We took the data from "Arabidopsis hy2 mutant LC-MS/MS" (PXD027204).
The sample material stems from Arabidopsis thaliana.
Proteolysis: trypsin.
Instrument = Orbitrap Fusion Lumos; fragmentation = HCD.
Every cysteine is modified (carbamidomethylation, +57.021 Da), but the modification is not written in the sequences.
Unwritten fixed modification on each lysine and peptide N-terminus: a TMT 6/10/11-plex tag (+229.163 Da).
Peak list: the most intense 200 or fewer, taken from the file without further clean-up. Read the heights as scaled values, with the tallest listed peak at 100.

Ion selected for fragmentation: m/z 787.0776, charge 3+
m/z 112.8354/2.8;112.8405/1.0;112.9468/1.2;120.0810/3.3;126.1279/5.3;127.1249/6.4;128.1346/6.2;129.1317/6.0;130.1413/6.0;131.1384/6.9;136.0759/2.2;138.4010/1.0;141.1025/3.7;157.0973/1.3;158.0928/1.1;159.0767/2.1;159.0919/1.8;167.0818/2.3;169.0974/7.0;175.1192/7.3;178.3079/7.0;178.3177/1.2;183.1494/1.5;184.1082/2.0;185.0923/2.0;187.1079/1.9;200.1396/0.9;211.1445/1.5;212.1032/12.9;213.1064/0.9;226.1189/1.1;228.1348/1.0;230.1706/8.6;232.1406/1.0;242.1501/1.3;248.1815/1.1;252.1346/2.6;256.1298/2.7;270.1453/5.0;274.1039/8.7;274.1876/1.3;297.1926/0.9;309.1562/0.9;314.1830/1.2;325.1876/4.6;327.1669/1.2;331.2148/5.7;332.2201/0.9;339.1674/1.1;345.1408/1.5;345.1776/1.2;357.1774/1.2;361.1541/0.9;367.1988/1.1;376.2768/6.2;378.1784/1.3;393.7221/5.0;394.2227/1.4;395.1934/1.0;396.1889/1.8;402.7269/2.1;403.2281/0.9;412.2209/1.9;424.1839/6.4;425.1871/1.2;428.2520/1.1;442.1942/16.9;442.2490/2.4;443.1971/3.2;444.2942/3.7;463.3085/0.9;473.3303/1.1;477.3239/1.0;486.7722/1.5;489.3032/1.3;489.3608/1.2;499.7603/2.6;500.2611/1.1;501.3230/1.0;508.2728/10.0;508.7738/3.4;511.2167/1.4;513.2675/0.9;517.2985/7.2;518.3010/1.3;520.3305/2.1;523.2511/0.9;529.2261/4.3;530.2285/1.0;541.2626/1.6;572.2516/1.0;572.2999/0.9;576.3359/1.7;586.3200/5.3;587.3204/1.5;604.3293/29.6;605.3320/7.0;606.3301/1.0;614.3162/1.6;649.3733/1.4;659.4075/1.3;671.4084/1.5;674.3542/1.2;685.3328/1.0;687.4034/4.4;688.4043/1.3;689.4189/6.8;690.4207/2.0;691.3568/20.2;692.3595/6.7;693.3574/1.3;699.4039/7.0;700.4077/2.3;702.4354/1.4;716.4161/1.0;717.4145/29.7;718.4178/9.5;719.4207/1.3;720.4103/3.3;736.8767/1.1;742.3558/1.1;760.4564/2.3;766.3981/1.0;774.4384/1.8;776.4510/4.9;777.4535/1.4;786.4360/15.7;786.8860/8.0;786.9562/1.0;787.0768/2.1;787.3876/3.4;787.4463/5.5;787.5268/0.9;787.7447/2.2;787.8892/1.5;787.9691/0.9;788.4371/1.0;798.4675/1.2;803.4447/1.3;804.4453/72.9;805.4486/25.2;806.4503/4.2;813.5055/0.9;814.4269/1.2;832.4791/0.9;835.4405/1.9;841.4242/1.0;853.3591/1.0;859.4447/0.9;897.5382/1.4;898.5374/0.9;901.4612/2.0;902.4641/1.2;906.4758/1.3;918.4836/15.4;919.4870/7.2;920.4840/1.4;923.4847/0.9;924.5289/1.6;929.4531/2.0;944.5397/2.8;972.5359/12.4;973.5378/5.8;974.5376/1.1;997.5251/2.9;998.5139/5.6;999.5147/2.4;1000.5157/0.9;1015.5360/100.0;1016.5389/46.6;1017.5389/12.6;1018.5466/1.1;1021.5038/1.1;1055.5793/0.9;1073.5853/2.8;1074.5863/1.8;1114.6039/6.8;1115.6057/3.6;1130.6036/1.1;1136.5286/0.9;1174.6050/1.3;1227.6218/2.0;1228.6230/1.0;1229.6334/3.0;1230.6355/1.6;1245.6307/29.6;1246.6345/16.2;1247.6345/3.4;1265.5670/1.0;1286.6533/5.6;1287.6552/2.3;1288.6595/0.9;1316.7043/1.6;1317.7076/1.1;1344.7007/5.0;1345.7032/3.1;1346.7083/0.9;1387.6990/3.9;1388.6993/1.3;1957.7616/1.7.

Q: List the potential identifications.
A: TWSISPATGDVPNLSCLGVR
How sure: fairly high, 90%

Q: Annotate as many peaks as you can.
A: 126.1279 [tag reporter]; 127.1249 [tag reporter]; 128.1346 [tag reporter]; 129.1317 [tag reporter]; 130.1413 [tag reporter]; 131.1384 [tag reporter]; 141.1025 [internal-PA-CO]; 157.0973 [internal-GV]; 158.0928 [y1-NH3]; 159.0767 [internal-TG]; 159.0919 [imm W]; 167.0818 [internal-SP-H2O]; 169.0974 [internal-PA]; 175.1192 [y1]; 184.1082 [internal-PN-CO]; 185.0923 [internal-SP]; 200.1396 [internal-NL-CO]; 212.1032 [internal-PN]; 213.1064 [internal-PN isotope]; 228.1348 [internal-NL]; 230.1706 [tag ion]; 252.1346 [internal-PAT-H2O]; 256.1298 [internal-SPA]; 270.1453 [internal-PAT]; 274.1039 [internal-TGD]; 274.1876 [y2]; 314.1830 [y3-NH3]; 325.1876 [internal-PNL]; 327.1669 [internal-PATG]; 331.2148 [b1]; 332.2201 [b1 isotope]; 345.1408 [internal-ATGD]; 357.1774 [internal-SPAT]; 361.1541 [internal-LSC]; 393.7221 [y7-H2O++]; 394.2227 [y7-H2O++ isotope]; 402.7269 [y7++]; 403.2281 [y7++ isotope]; 412.2209 [internal-PNLS]; 442.1942 [internal-PATGD]; 443.1971 [internal-PATGD isotope]; 444.2942 [y4]; 489.3032 [a2]; 499.7603 [y9-NH3++]; 500.2611 [y9-NH3++ isotope]; 508.2728 [y9++]; 508.7738 [y9++ isotope]; 517.2985 [b2]; 518.3010 [b2 isotope]; 541.2626 [internal-PATGDV]; 572.2516 [internal-PNLSC]; 576.3359 [a3]; 586.3200 [b3-H2O]; 587.3204 [b3-H2O isotope]; 604.3293 [b3]; 605.3320 [b3 isotope]; 606.3301 [b3 2nd isotope]; 685.3328 [internal-PNLSCL]; 689.4189 [a4]; 690.4207 [a4 isotope]; 691.3568 [y6]; 692.3595 [y6 isotope]; 693.3574 [y6 2nd isotope]; 699.4039 [b4-H2O]; 700.4077 [b4-H2O isotope]; 717.4145 [b4]; 718.4178 [b4 isotope]; 719.4207 [b4 2nd isotope]; 776.4510 [a5]; 777.4535 [a5 isotope]; 787.0768 [prec+++]; 804.4453 [b5]; 805.4486 [b5 isotope]; 806.4503 [b5 2nd isotope]; 901.4612 [y8-NH3]; 902.4641 [y8-NH3 isotope]; 918.4836 [y8]; 919.4870 [y8 isotope]; 920.4840 [y8 2nd isotope]; 944.5397 [a7]; 972.5359 [b7]; 973.5378 [b7 isotope]; 974.5376 [b7 2nd isotope]; 997.5251 [y9-H2O]; 998.5139 [y9-NH3]; 999.5147 [y9-NH3 isotope]; 1000.5157 [y9-NH3 2nd isotope]; 1015.5360 [y9]; 1016.5389 [y9 isotope]; 1017.5389 [y9 2nd isotope]; 1018.5466 [y9 3rd isotope]; 1055.5793 [b8-H2O]; 1073.5853 [b8]; 1074.5863 [b8 isotope]; 1114.6039 [y10]; 1115.6057 [y10 isotope]; 1130.6036 [b9]; 1227.6218 [b10-H2O]; 1228.6230 [b10-H2O isotope]; 1229.6334 [y11]; 1230.6355 [y11 isotope]; 1245.6307 [b10]; 1246.6345 [b10 isotope]; 1247.6345 [b10 2nd isotope]; 1286.6533 [y12]; 1287.6552 [y12 isotope]; 1288.6595 [y12 2nd isotope]; 1316.7043 [a11]; 1317.7076 [a11 isotope]; 1344.7007 [b11]; 1345.7032 [b11 isotope]; 1346.7083 [b11 2nd isotope]; 1387.6990 [y13]; 1388.6993 [y13 isotope]

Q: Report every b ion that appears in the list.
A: b1, b2, b3, b4, b5, b7, b8, b9, b10 and b11.

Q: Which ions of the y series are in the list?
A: y1, y2, y4, y6, y7, y8, y9, y10, y11, y12 and y13.

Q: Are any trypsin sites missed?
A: There are none.

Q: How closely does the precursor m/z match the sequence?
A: The mass error is -4.0 ppm, as the calculated m/z is 787.0808.